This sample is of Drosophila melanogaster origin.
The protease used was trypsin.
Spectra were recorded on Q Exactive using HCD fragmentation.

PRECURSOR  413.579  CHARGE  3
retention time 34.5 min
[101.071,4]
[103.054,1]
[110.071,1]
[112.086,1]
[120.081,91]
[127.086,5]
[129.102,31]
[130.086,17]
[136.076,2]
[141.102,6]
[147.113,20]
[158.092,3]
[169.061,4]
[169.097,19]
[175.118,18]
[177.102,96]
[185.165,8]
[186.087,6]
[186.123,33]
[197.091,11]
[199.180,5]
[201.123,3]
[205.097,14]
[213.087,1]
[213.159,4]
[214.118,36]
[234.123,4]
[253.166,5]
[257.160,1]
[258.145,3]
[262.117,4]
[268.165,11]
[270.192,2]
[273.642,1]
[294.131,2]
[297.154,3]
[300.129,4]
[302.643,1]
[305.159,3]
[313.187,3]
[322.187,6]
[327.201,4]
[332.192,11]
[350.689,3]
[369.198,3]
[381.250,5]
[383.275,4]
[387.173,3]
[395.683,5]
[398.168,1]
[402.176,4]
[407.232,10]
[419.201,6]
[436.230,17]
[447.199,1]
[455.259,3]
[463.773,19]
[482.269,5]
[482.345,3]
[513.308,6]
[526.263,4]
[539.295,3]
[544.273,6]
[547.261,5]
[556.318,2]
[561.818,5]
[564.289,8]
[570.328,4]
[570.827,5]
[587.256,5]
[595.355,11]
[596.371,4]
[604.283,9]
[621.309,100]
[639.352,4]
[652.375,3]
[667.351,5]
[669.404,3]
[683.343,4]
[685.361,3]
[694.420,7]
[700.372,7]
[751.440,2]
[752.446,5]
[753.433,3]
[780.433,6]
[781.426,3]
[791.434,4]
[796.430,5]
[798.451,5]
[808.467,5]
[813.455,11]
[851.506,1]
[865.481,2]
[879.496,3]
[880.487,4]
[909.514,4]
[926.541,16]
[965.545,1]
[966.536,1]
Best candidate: VNVLIRPDGQK
Confidence in the match: 0.99
Modified residues: none
Species: Drosophila melanogaster
Order not shown by the fragments: P7-D8, G9-Q10
Explained peaks:
214.118  b2
186.123  a2
129.102  y1-H2O
147.113  y1
463.773  y8++
130.086  y1-NH3
926.541  y8
332.192  y3
813.455  y7
197.091  b2-NH3
407.232  y7++
700.372  y6
544.273  y5
513.308  y9++
482.269  int. IRPD
796.430  y7-NH3
570.827  y10++ iso1
561.818  y10-NH3++
383.275  int. LIR
526.263  y5-H2O
683.343  y6-NH3
327.201  int. NVL
909.514  y8-NH3
570.328  y10++
101.071  imm(Q)
258.145  y2-NH3
482.345  int. VLIR
313.187  b3
350.689  y6++
455.259  y8-NH3++
257.160  y2-H2O
112.086  imm(R-NH3)
398.168  int. PDGQ